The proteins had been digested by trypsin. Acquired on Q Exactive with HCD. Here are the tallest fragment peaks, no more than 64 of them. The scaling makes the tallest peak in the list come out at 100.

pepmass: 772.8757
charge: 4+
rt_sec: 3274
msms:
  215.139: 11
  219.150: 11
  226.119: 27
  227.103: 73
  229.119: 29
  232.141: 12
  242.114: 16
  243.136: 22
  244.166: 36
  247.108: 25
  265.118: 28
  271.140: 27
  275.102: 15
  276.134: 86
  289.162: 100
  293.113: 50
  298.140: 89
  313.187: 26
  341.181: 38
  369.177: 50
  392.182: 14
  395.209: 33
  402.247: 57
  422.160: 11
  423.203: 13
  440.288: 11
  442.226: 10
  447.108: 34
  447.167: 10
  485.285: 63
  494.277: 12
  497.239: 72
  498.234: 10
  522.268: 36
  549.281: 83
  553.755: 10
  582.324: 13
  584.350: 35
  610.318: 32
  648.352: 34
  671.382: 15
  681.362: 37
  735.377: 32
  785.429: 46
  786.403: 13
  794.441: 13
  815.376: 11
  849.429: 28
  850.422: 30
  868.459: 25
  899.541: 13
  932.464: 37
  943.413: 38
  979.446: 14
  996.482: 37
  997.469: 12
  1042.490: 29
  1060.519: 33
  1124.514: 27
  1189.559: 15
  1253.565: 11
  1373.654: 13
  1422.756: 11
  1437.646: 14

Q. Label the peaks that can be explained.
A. 232.141 (y2 +GR) | 289.162 (y3 +G) | 402.247 (y4 +L) | 549.281 (y5 +M(+15.99)) | 648.352 (y6 +V) | 735.377 (y7 +S) | 849.429 (y8 +N) | 1124.514 (y10 +QM(+15.99)) | 1253.565 (y11 +E) | 276.134 (b3 +GFA) | 423.203 (b4 +F) | 522.268 (b5 +V) | 943.413 (b8 +EYE) | 1042.490 (b9 +V) | 485.285 (y5-CH4SO) | 584.350 (y6-CH4SO) | 671.382 (y7-CH4SO) | 785.429 (y8-CH4SO) | 932.464 (y9-CH4SO) | 1060.519 (y10-CH4SO) | 553.755 (y10-H2O^2+) | 1189.559 (y11-CH4SO) | 395.209 (a4) | 494.277 (a5) | 271.140 (internal AAQ) | 298.140 (internal PEA) | 313.187 (internal AQL) | 369.177 (internal PEAA) | 392.182 (internal VEY) | 497.239 (internal PEAAQ) | 610.318 (internal PEAAQL)

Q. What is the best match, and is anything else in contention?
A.
- GFAFVEYEVPEAAQLALEQM(+15.99)NSVM(+15.99)LGGR - 0.99

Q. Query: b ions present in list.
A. b3, b4, b5, b8 and b9.

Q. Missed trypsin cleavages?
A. No missed sites.

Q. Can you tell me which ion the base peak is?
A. The ion y3 accounts for m/z 289.162: the last 3 residues (GGR), charge 1+.

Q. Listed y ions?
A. y2, y3, y4, y5, y6, y7, y8, y10 and y11.